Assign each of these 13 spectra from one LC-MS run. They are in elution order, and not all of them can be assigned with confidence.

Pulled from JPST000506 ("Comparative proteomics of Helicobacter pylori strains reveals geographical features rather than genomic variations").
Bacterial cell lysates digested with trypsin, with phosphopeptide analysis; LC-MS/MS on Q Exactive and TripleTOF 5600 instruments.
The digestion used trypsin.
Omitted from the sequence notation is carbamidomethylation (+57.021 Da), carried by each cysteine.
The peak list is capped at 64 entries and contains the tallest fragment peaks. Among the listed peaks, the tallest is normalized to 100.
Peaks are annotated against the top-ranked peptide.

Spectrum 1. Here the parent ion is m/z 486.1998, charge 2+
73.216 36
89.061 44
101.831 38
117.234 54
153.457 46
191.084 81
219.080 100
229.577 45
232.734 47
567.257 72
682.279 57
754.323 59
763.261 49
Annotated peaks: y5 = 567.257, y6 +D = 682.279, b2 +M[Oxidation]A = 219.080, a2 = 191.084
Proposed sequence: M[Oxidation]AADMSSSR
Posterior probability: 0.90
Runners-up: none found
Mods: oxidation on M1; Elemental formula: C35H62N12O16S2; Theoretical neutral mass: 970.3848 Da

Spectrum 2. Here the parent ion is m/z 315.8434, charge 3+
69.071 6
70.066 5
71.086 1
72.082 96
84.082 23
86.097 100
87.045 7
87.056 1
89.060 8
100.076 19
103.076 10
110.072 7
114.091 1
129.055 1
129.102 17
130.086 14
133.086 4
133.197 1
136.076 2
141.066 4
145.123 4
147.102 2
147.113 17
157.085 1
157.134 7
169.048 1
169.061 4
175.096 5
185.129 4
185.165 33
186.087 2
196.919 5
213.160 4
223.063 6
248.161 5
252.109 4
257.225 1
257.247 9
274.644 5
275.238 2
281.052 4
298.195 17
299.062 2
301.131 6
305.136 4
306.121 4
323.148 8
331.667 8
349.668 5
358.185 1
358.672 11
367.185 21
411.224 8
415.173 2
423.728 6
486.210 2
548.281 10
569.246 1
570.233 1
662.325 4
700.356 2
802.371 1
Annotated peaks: y1 +K = 147.113, y2 +T = 248.161, y3 +Y = 411.224, y4 +H = 548.281, y4^2 = 274.644, y5 +N = 662.325, y5^2 = 331.667, y6^2 +A = 367.185, y7^2 +I = 423.728, b2 +VI = 213.160, y1-H2O = 129.102, y1-NH3 = 130.086, y6-NH3^2 = 358.672, a2 = 185.165, int(IA-CO) = 157.134, int(IA) = 185.129, int(AN) = 186.087, int(NH) = 252.109, int(HY) = 301.131, int(ANH) = 323.148, int(NHY) = 415.173, int(ANHY) = 486.210, imm V = 72.082, imm K-NH3 = 84.082, imm L/I = 86.097, imm N = 87.056, imm H = 110.072, imm Y = 136.076
Proposed sequence: VIANHYTK
Posterior probability: 0.99
Runners-up: none found
Mods: none; Elemental formula: C43H68N12O12; Theoretical neutral mass: 944.5080 Da

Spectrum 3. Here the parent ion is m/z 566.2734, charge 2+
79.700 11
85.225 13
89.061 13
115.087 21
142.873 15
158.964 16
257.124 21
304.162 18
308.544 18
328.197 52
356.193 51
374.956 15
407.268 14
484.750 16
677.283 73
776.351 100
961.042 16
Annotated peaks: y2 +ER = 304.162, y6 = 677.283, y7 +V = 776.351, b4 = 257.124, b5 +V = 356.193, a2 = 115.087, a5 = 328.197
Proposed sequence: AAGGVVSGNDER
Posterior probability: 0.90
Runners-up: none found
Mods: none; Elemental formula: C44H74N16O19; Theoretical neutral mass: 1130.5316 Da; Species: Helicobacter pylori

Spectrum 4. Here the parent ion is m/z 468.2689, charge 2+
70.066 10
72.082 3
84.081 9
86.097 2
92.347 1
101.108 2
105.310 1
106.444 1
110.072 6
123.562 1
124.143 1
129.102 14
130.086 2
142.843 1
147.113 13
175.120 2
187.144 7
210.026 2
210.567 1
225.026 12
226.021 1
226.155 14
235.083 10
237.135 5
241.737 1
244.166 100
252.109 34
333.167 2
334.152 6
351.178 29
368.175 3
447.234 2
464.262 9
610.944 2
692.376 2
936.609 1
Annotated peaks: y1 +K = 147.113, y2 +P = 244.166, b2 +NH = 252.109, b3 +V = 351.178, b4 +I = 464.262, b6 +LD = 692.376, y1-H2O = 129.102, y1-NH3 = 130.086, y2-H2O = 226.155, b2-NH3 = 235.083, b3-H2O = 333.167, b3-NH3 = 334.152, b4-NH3 = 447.234, int(HV) = 237.135, imm P = 70.066, imm V = 72.082, imm K-NH3 = 84.081, imm L/I = 86.097, imm K = 101.108, imm H = 110.072
Proposed sequence: NHVILDPK
Posterior probability: 0.99
Runners-up: none found
Mods: none; Elemental formula: C42H70N12O12; Theoretical neutral mass: 934.5236 Da; Species: Helicobacter pylori

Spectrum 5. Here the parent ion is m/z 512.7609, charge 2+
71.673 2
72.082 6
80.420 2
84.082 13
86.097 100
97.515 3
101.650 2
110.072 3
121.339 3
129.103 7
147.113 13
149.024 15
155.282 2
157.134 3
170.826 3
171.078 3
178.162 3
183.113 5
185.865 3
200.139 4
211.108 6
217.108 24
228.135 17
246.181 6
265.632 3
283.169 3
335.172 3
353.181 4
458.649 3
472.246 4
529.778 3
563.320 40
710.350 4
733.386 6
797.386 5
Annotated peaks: y1 +K = 147.113, y2 +V = 246.181, y5 +PGY = 563.320, y6 +M[Oxidation] = 710.350, y7 +S = 797.386, b2 +IN = 228.135, y1-H2O = 129.103, y7-CH4SO = 733.386, b2-NH3 = 211.108, a2 = 200.139, imm V = 72.082, imm K-NH3 = 84.082, imm L/I = 86.097
Proposed sequence: INSM[Oxidation]PGYVK
Posterior probability: 0.99
Runners-up: none found
Mods: oxidation on M4; Elemental formula: C45H73N11O14S; Theoretical neutral mass: 1023.5059 Da

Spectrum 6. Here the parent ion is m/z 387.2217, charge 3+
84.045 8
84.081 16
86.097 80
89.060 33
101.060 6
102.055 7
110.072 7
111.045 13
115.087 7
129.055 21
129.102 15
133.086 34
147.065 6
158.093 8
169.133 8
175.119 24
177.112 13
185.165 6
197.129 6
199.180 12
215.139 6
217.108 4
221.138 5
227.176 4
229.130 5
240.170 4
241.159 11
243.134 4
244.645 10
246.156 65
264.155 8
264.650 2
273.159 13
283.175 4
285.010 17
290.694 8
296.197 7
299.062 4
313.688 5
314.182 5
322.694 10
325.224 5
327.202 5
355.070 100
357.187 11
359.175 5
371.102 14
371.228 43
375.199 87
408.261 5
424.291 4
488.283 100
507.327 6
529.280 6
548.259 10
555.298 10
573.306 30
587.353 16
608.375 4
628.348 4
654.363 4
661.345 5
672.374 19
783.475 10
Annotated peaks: y1 +R = 175.119, y2 +A = 246.156, y3 +E = 375.199, y4 +I = 488.283, y4^2 = 244.645, y5 +V = 587.353, y7 +PV = 783.475, b5 = 573.306, b6 +V = 672.374, y1-NH3 = 158.093, y2-NH3 = 229.130, y3-H2O = 357.187, b3-H2O = 359.175, b5-H2O = 555.298, b6-CH4SO = 608.375, b6-H2O = 654.363, int(PV-CO) = 169.133, int(PV) = 197.129, int(IE-CO) = 215.139, int(IE) = 243.134, int(PVV) = 296.197, int(KPV) = 325.224, int(TKP) = 327.202, int(KPVV) = 424.291, imm E-H2O = 84.045, imm K-NH3 = 84.081, imm L/I = 86.097, imm E = 102.055
Proposed sequence: M[Oxidation]TKPVVIEAR
Posterior probability: 0.99
Runners-up: none found
Mods: oxidation on M1; Elemental formula: C50H90N14O15S; Theoretical neutral mass: 1158.6431 Da

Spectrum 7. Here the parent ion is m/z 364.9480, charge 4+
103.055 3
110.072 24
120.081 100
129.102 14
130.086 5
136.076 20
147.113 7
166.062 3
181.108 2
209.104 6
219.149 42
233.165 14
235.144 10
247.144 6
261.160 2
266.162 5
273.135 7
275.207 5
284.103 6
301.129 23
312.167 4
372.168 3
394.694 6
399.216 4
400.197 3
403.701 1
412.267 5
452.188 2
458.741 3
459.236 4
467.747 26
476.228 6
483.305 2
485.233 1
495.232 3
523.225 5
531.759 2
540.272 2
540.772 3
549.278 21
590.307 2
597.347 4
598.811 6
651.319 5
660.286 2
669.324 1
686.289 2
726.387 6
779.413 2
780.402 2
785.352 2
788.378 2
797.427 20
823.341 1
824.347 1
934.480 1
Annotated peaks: y1 +K = 147.113, y2 +K = 275.207, y3 +H = 412.267, y4 +A = 483.305, y5 +N = 597.347, y6 +E = 726.387, y7 +A = 797.427, y7^2 = 399.216, y8 +H = 934.480, y8^2 = 467.747, y8^3 = 312.167, y9^2 +Y = 549.278, y10^2 +V = 598.811, b2 +LF = 261.160, y1-H2O = 129.102, y1-NH3 = 130.086, y7-H2O = 779.413, y7-NH3 = 780.402, y8-H2O^2 = 458.741, y8-NH3^2 = 459.236, y9-H2O^2 = 540.272, a2 = 233.165, int(HA-CO) = 181.108, int(HA) = 209.104, int(FV-CO) = 219.149, int(FV) = 247.144, int(HK) = 266.162, int(YH-CO) = 273.135, int(YH) = 301.129, int(YHA) = 372.168, int(VYH) = 400.197, int(HAEN) = 452.188, imm H = 110.072, imm F = 120.081, imm Y = 136.076
Proposed sequence: LFVYHAENAHKK
Posterior probability: 0.99
Runners-up: none found
Mods: none; Elemental formula: C68H101N19O17; Theoretical neutral mass: 1455.7623 Da; Species: Helicobacter pylori

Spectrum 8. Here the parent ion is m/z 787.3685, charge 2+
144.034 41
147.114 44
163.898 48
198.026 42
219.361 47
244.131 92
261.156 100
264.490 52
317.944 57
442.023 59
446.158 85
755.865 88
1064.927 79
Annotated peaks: y1 +K = 147.114, y2 +N = 261.156, b4 = 446.158, y2-NH3 = 244.131
Proposed sequence: SNDELGHM[Oxidation]QTAINK
Posterior probability: 0.60
Runners-up: none found

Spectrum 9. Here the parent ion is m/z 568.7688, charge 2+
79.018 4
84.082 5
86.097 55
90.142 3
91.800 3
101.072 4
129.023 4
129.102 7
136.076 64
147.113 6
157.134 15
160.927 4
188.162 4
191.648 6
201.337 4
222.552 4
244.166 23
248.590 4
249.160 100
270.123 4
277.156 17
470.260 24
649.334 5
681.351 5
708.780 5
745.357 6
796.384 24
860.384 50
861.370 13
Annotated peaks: y1 +K = 147.113, y2 +P = 244.166, y4 +PE = 470.260, y6 +QM[Oxidation] = 745.357, y7 +D = 860.384, b2 +LY = 277.156, y1-H2O = 129.102, y7-CH4SO = 796.384, a2 = 249.160, imm K-NH3 = 84.082, imm L/I = 86.097, imm Q = 101.072, imm Y = 136.076
Proposed sequence: LYDQM[Oxidation]PEPK
Posterior probability: 0.99
Runners-up: none found
Mods: oxidation on M5; Elemental formula: C50H77N11O17S; Theoretical neutral mass: 1135.5220 Da; Species: Helicobacter pylori

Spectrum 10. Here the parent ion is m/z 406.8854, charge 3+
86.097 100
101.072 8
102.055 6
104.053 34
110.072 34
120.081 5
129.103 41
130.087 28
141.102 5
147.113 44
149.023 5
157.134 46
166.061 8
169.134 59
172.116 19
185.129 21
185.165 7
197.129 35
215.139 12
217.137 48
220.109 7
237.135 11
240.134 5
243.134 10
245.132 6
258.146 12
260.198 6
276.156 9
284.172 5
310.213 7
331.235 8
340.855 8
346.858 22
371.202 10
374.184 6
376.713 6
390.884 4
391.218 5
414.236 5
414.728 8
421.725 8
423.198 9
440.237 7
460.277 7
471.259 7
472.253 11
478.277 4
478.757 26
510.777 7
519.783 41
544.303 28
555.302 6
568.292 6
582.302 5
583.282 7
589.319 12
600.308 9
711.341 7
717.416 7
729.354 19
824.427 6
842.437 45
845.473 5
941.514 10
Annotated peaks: y1 +K = 147.113, y2 +L = 260.198, y3 +A = 331.235, y4 +E = 460.277, y5 +E = 589.319, y6 +K = 717.416, y7 +Q = 845.473, y9^2 +LE = 544.303, b2 +ML = 245.132, y1-H2O = 129.103, y1-NH3 = 130.087, y7-H2O^2 = 414.236, y7-NH3^2 = 414.728, y8-H2O^2 = 478.757, a2 = 217.137, imm L/I = 86.097, imm Q = 101.072, imm E = 102.055, imm M = 104.053
Proposed sequence: MLEQKEEALK
Posterior probability: 0.99
Runners-up: none found
Mods: none; Elemental formula: C52H91N13O18S; Theoretical neutral mass: 1217.6326 Da

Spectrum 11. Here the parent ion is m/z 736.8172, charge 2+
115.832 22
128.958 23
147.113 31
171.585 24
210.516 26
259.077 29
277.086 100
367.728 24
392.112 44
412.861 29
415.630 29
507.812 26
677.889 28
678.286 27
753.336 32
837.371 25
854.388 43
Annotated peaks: y1 +K = 147.113, y7 = 753.336, y8 +T = 854.388, b2 +M[Oxidation]E = 277.086, b3 +D = 392.112, y8-NH3 = 837.371, b2-H2O = 259.077
Proposed sequence: M[Oxidation]EDLNTSTM[Oxidation]EAAK
Posterior probability: 0.90
Runners-up: none found
Mods: oxidation on M1 and oxidation on M9; Elemental formula: C57H97N15O26S2; Theoretical neutral mass: 1471.6171 Da; Species: Helicobacter pylori

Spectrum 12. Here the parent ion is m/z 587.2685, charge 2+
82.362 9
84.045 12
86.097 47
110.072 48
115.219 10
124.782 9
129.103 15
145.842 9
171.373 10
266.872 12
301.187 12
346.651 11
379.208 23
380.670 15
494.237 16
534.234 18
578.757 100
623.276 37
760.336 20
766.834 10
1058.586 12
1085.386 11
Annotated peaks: y3 +GFR = 379.208, y4 +D = 494.237, y5 +E = 623.276, y6 +H = 760.336, y6^2 = 380.670, b5-NH3 = 534.234, prec-NH3^2 = 578.757, imm E-H2O = 84.045, imm L/I = 86.097, imm H = 110.072
Proposed sequence: QGDLHEDGFR
Posterior probability: 0.90
Runners-up: none found
Mods: none; Elemental formula: C49H72N16O18; Theoretical neutral mass: 1172.5210 Da

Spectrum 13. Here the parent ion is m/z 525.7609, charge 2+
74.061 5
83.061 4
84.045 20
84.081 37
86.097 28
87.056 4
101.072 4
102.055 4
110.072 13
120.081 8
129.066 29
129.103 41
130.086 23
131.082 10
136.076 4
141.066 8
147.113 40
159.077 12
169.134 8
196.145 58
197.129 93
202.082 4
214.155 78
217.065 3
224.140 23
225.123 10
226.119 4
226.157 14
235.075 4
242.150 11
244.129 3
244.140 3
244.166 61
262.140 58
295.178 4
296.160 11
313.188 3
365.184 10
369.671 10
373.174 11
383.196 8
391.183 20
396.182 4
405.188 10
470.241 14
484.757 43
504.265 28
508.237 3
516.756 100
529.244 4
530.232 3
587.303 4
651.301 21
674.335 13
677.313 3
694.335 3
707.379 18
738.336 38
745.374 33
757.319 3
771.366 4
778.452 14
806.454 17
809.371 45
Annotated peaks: y1 +K = 147.113, y2 +D = 262.140, y3 +E = 391.183, y4 +L = 504.265, y5 +M[Oxidation] = 651.301, y6 +S = 738.336, y6^2 = 369.671, y7 +A = 809.371, y7^2 = 405.188, b2 +QI = 242.150, b3 +A = 313.188, y1-H2O = 129.103, y1-NH3 = 130.086, y2-H2O = 244.129, y3-H2O = 373.174, y5-CH4SO = 587.303, y6-CH4SO = 674.335, y7-CH4SO = 745.374, y7-H2O^2 = 396.182, b2-H2O = 224.140, b2-NH3 = 225.123, b3-H2O = 295.178, b3-NH3 = 296.160, b4-NH3 = 383.196, b5-H2O = 529.244, b5-NH3 = 530.232, b7-H2O = 771.366, a1 = 101.072, a2 = 214.155, prec-H2O^2 = 516.756, int(AS-CO) = 131.082, int(AS-H2O) = 141.066, int(AS) = 159.077, int(SM[Oxidation]-H2O) = 217.065, int(SM[Oxidation]) = 235.075, imm E-H2O = 84.045, imm K-NH3 = 84.081, imm L/I = 86.097, imm E = 102.055
Proposed sequence: QIASM[Oxidation]LEDK
Posterior probability: 0.99
Runners-up: none found
Mods: oxidation on M5; Elemental formula: C43H75N11O17S; Theoretical neutral mass: 1049.5063 Da; Species: Helicobacter pylori